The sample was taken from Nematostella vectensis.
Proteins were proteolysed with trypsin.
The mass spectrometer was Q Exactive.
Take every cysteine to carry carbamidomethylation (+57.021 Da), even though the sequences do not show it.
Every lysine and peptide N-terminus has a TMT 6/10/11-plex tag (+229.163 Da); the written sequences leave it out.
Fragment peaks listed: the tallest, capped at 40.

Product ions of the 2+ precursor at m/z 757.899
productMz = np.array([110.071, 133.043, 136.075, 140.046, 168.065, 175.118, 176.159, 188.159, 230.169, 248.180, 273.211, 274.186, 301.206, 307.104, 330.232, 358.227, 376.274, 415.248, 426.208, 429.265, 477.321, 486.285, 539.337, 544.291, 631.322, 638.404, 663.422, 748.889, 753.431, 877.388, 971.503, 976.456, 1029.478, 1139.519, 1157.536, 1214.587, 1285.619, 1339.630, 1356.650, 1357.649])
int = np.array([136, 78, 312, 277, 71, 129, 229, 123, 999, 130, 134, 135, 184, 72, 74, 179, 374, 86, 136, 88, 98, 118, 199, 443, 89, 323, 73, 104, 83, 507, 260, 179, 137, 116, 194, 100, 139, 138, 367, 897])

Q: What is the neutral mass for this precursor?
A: 1513.783 Da, where the mass equals 2 times (m/z − 1.00728).

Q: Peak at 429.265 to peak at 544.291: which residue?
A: The difference is 115.026, which corresponds to aspartate (D), residue mass 115.027.

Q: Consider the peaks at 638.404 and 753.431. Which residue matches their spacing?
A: The step is 115.027; aspartate (D) has residue mass 115.027 and matches it.

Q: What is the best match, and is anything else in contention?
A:
* AGADSMDVYK (99%)

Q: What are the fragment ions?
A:
Y immonium: 136.075
intact tag: 230.169
a1: 273.211
b1: 301.206
a2: 330.232
b2: 358.227
y1: 376.274
b3: 429.265
y2: 539.337
b4: 544.291
b5: 631.322
y3: 638.404
p-H2O 2+: 748.889
y4: 753.431
b7: 877.388
y6: 971.503
b8: 976.456
b9: 1139.519
y9: 1214.587

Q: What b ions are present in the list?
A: b1, b2, b3, b4, b5, b7, b8 and b9.

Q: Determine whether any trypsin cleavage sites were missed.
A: None.

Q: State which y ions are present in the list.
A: y1, y2, y3, y4, y6 and y9.